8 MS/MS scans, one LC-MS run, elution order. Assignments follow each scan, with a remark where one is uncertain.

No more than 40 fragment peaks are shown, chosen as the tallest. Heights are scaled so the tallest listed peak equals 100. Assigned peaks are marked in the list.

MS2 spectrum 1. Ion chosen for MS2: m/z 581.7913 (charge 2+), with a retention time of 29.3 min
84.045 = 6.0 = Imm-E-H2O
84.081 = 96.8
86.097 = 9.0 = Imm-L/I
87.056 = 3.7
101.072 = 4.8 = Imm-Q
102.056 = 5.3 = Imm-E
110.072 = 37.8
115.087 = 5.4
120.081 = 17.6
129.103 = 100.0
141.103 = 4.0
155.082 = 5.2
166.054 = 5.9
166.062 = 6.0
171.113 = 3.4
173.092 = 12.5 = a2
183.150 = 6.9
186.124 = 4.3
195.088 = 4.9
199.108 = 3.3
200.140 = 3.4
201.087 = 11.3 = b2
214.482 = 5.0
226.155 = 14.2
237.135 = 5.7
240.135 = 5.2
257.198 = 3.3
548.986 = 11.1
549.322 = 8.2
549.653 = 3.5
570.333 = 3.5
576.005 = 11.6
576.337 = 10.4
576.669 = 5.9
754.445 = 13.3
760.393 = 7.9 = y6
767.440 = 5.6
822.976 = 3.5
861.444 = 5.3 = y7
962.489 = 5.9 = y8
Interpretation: AETTSQQERL - highly likely, 90%
Calculated monoisotopic mass: 1161.5626 Da
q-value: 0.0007
Observed mass: 1161.568 Da
Residues the ladder does not order: A1-E2, S5-L10

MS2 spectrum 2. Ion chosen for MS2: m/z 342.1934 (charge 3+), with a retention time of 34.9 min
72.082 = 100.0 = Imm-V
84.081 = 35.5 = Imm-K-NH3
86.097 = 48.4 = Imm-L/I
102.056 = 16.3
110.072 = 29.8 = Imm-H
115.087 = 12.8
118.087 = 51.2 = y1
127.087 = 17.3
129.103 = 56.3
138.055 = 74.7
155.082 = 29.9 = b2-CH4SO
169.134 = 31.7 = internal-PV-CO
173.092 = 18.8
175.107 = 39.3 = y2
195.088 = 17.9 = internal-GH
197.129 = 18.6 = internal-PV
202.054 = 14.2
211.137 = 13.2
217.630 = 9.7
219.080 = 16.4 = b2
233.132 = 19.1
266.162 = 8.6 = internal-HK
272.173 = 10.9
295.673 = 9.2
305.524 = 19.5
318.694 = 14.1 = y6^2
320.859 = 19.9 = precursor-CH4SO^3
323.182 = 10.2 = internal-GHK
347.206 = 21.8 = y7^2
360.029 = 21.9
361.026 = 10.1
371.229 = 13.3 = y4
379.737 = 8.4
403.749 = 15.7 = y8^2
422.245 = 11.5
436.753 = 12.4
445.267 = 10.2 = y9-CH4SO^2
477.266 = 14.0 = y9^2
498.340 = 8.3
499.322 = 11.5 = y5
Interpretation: AM(ox)LGHKPVGV - almost certain, 99%
Calculated monoisotopic mass: 1023.5535 Da
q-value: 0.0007
Observed mass: 1023.558 Da
Residues the ladder does not order: P7-V8

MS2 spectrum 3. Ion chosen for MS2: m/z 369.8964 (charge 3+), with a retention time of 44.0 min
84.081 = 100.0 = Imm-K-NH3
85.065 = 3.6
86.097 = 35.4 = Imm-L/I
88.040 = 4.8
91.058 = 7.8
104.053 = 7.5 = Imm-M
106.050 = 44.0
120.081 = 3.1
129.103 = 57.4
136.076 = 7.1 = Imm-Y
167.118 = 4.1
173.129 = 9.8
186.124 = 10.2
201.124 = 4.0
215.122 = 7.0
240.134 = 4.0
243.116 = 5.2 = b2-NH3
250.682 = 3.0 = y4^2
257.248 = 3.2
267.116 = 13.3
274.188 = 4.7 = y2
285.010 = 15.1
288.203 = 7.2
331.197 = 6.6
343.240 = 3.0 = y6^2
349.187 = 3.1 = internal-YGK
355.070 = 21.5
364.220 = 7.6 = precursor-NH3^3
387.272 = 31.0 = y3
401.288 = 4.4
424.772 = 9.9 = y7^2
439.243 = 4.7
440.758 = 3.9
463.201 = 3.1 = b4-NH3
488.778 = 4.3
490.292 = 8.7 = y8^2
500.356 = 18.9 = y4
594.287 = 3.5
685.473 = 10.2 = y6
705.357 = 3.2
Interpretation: KMYGKIIRV - almost certain, 99%
Calculated monoisotopic mass: 1106.6634 Da
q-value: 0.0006
Observed mass: 1106.667 Da
Residues the ladder does not order: G4-K5, R8-V9

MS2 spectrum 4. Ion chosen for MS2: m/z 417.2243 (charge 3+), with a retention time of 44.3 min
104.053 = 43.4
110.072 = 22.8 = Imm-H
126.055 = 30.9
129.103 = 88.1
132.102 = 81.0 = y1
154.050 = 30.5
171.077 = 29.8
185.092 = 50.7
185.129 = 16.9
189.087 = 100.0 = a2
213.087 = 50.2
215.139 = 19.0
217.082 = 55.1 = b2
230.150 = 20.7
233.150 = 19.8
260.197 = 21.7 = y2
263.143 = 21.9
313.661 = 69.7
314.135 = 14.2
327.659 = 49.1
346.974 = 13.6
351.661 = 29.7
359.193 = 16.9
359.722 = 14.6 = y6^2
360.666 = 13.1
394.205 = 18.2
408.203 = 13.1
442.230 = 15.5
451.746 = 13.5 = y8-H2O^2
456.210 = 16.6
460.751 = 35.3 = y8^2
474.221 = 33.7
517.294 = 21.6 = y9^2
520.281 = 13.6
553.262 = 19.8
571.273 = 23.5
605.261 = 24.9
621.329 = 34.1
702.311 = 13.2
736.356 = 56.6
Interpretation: SELSDLHAHKL - almost certain, 99%
Calculated monoisotopic mass: 1248.6463 Da
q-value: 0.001
Observed mass: 1248.651 Da
Residues the ladder does not order: S1-E2, S4-D5, L6-H9

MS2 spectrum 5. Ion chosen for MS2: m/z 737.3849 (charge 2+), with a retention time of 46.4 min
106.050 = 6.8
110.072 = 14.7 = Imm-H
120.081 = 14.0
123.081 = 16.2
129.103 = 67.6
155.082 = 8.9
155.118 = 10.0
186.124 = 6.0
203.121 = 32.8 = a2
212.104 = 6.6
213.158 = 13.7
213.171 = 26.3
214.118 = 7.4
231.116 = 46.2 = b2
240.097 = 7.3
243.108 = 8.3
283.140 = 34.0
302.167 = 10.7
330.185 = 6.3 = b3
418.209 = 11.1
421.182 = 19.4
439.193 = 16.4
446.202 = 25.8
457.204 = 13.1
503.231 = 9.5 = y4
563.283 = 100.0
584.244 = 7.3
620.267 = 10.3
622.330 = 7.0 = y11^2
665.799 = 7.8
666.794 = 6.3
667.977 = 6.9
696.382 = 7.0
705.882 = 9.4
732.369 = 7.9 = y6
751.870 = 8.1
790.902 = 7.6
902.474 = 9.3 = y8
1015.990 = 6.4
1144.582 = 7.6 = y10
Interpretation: VMVNQGLTKHM(ox)TV - highly likely, 90%
Calculated monoisotopic mass: 1472.7480 Da
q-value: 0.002
Observed mass: 1472.755 Da
Residues the ladder does not order: V1-M2, N4-Q5, G6-L7, T8-K9, H10-V13

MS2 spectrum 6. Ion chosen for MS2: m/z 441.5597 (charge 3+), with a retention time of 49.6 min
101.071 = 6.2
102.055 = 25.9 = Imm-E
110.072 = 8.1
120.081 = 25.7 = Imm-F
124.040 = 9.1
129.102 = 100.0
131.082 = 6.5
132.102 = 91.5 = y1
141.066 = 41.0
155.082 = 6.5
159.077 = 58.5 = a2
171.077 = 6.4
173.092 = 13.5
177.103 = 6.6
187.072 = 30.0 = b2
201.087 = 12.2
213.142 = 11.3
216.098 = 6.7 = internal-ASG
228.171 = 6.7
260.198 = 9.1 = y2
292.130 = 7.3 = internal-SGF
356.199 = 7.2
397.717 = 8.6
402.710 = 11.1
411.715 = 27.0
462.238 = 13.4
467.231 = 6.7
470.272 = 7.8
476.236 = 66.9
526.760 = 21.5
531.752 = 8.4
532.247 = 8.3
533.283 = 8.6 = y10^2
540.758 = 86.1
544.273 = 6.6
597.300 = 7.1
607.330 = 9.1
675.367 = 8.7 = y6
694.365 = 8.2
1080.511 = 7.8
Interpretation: GEASGFVKDGDKL - highly likely, 90%
Calculated monoisotopic mass: 1321.6514 Da
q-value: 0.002
Observed mass: 1321.657 Da
Residues the ladder does not order: G1-E2, S4-V7, K8-D11

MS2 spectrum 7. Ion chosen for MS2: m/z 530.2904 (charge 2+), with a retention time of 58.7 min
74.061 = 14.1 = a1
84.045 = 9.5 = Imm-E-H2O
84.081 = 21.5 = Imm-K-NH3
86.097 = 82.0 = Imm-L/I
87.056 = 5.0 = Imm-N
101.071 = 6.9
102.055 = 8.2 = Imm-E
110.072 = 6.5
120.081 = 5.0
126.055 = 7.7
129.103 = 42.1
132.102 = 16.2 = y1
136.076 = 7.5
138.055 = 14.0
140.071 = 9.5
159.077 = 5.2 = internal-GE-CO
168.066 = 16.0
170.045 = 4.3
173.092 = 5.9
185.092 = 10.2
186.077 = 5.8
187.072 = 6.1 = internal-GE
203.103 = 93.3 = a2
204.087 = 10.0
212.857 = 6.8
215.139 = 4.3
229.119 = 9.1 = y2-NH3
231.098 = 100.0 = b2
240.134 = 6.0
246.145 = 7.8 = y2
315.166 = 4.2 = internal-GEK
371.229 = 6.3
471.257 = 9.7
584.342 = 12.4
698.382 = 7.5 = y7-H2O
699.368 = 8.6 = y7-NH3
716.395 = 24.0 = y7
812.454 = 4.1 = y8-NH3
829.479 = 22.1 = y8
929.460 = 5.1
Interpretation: TEIGEKGVNL - highly likely, 90%
Calculated monoisotopic mass: 1058.5608 Da
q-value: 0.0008
Observed mass: 1058.566 Da
Residues the ladder does not order: T1-E2, G4-V8

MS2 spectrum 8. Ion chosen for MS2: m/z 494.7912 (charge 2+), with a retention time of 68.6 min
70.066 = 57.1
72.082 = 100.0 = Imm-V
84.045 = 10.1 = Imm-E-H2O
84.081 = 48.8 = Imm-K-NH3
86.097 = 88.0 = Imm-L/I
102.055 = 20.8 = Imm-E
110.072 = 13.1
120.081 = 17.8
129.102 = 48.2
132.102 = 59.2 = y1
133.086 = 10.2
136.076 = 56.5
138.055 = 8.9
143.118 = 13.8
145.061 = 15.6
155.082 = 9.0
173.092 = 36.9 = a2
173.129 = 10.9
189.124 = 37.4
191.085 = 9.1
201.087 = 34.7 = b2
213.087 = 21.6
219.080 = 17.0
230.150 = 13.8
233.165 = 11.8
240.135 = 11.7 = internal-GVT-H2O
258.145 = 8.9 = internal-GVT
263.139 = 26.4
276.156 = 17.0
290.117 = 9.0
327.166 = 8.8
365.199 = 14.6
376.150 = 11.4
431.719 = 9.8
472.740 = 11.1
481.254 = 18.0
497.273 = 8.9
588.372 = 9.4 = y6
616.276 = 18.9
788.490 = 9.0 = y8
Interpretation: AESLAGVTKL - more likely than not, 80%; or AESTNILKL - less likely, 10%
More than one peptide fits the precursor and some of the fragments.
Observed mass: 987.568 Da

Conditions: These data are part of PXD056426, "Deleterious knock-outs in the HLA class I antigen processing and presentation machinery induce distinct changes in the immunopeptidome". The biological source of the sample is Homo sapiens. Conditions of this sample: strain: HAP1; material: cultured cells; extract: HLA class I immunopeptides (W6/32 immunoprecipitation). No protease was added before measurement. Instrument and fragmentation method: Q Exactive HF, HCD.